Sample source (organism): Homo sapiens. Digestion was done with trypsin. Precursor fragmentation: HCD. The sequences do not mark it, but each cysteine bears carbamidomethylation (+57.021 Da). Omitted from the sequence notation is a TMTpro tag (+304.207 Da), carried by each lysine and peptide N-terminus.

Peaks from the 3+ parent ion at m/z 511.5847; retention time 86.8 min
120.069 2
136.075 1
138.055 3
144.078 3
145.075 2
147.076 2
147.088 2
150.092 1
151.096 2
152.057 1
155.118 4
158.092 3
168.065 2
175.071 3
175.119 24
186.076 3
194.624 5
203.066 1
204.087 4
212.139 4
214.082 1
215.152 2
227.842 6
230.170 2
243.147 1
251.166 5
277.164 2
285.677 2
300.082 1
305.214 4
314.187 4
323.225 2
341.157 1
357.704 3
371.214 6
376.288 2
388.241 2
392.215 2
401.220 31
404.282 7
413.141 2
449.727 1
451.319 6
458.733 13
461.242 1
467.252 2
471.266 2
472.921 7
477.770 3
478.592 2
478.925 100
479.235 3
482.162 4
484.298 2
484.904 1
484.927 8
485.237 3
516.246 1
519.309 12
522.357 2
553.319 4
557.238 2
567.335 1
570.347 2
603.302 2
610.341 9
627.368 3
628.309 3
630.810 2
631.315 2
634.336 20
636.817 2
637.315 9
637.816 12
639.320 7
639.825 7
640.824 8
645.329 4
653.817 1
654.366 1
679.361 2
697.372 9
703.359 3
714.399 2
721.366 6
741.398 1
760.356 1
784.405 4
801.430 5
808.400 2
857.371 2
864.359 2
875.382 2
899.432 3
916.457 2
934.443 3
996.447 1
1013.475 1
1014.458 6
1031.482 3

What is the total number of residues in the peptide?
11 residues.

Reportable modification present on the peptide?
Yes, the peptide is modified: phosphorylation on S7.

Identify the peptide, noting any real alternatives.
1. VDDSSGS[Phospho]IGRR (99%)

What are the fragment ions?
[(147.08, "internal-SS-CO"), (158.09, "y1-NH3"), (175.07, "internal-SS"), (175.12, "y1"), (194.62, "y3^2"), (203.07, "internal-DS"), (251.17, "y4^2"), (285.68, "y5-H3PO4^2"), (305.21, "tag ion"), (314.19, "y6-H3PO4^2"), (357.70, "y7-H3PO4^2"), (371.21, "y3-NH3"), (376.29, "a1"), (388.24, "y3"), (401.22, "y8-H3PO4^2"), (404.28, "b1"), (458.73, "y9-H3PO4^2"), (478.93, "precursor-H3PO4^3"), (484.30, "y4-NH3"), (516.25, "y10-H3PO4^2"), (519.31, "b2"), (570.35, "y5-H3PO4"), (627.37, "y6-H3PO4"), (634.34, "b3"), (703.36, "b4-H2O"), (714.40, "y7-H3PO4"), (721.37, "b4"), (801.43, "y8-H3PO4"), (808.40, "b5"), (916.46, "y9-H3PO4"), (934.44, "b7-H3PO4"), (1031.48, "y10-H3PO4")]

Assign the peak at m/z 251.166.
The ion y4^2 accounts for m/z 251.166: the last 4 residues (IGRR), charge 2+.

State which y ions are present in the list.
y1, y3 and y4.